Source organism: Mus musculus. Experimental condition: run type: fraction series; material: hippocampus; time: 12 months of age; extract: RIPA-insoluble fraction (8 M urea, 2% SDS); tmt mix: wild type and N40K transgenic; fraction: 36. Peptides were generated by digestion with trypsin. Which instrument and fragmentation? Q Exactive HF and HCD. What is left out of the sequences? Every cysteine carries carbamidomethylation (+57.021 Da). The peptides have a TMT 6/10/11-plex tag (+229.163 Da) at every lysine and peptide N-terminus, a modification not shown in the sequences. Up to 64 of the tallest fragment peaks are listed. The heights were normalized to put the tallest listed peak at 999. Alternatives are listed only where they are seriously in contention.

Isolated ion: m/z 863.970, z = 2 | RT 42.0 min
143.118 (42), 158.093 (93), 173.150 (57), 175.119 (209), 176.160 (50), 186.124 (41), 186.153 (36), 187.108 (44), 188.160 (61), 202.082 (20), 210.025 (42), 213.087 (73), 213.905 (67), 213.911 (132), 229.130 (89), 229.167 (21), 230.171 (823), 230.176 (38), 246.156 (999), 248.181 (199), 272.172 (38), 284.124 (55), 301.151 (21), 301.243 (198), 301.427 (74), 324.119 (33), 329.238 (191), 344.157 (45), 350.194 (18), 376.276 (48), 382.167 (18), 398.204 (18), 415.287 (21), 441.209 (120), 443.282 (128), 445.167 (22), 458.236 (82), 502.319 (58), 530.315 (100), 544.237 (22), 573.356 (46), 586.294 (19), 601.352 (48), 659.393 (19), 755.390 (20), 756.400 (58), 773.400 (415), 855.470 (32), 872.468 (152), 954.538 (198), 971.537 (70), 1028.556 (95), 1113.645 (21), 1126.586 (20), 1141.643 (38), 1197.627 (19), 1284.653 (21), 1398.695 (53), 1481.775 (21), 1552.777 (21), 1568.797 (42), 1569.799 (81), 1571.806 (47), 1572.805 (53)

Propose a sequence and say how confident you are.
{"VNSAGDVVGLQPDAR": 0.99}

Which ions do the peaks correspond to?
158.093 -> y1-NH3, 175.119 -> y1, 202.082 -> internal NS, 213.087 -> internal PD, 229.130 -> y2-NH3, 230.171 -> whole tag, 246.156 -> y2, 284.124 -> internal PDA, 301.243 -> a1, 329.238 -> b1, 344.157 -> y3-NH3, 415.287 -> a2, 441.209 -> y4-NH3, 443.282 -> b2, 458.236 -> y4, 502.319 -> a3, 530.315 -> b3, 573.356 -> a4, 586.294 -> y5, 601.352 -> b4, 755.390 -> b6-H2O, 756.400 -> y7, 773.400 -> b6, 855.470 -> y8, 872.468 -> b7, 954.538 -> y9, 971.537 -> b8, 1028.556 -> b9, 1113.645 -> a10, 1126.586 -> y11, 1141.643 -> b10, 1197.627 -> y12, 1284.653 -> y13, 1398.695 -> y14, 1481.775 -> b13